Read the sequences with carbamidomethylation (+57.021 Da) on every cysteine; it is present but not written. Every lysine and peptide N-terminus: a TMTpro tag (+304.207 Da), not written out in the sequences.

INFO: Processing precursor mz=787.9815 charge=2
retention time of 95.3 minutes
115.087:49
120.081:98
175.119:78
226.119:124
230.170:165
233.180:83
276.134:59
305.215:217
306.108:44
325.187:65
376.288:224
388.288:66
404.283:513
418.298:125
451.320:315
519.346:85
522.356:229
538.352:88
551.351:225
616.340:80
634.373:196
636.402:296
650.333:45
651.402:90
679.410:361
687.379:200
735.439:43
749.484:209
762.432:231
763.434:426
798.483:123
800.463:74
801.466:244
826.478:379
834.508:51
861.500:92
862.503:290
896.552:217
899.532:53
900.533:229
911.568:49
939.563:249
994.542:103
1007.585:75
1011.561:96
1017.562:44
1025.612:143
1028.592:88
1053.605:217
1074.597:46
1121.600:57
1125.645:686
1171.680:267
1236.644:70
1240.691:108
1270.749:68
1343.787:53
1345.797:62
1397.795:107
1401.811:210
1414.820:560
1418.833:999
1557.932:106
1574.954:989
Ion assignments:
mz,ion
1574.954,parent+
404.283,b1+
826.478,b4+
679.410,b3+
451.320,y1+
636.402,y3+
1171.680,y7+
939.563,b5+
522.356,y2+
551.351,b2+
376.288,a1+
896.552,y5+
305.215,intact tag
1053.605,b6+
749.484,y4+
1025.612,a6+
798.483,a4+
120.081,imm. F
1007.585,y6-NH3+
911.568,a5+
First choice: VFQFLNAK
Probability correct: 99%
Formula: C63[13C]14H121N13[15N]4O17
Calculated mass: 1573.9477 Da
Precursor error: +0.4 ppm
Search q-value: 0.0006
Taxon: Rattus norvegicus
Observed mass: 1573.948 Da
Order not fixed by the main ion series: none
Probably co-isolated: LTDQVMQNPQVLAALQER (3+), giving y1+ 175.119, b2+ 519.346, y5+ 616.340, b3+ 634.373, y6+ 687.379, b4+ 762.432, y7+ 800.463, b5+ 861.500, y8+ 899.532

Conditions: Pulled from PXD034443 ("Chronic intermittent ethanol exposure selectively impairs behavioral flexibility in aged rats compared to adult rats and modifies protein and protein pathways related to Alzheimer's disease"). Species sampled: Rattus norvegicus. Conditions of this sample: material: hippocampus; time: young adult (8 weeks old at start); tmt mix: ethanol gavage and water gavage rats; fraction: 4. Digestion protease: trypsin. The experiment used Q Exactive HF as its mass spectrometer.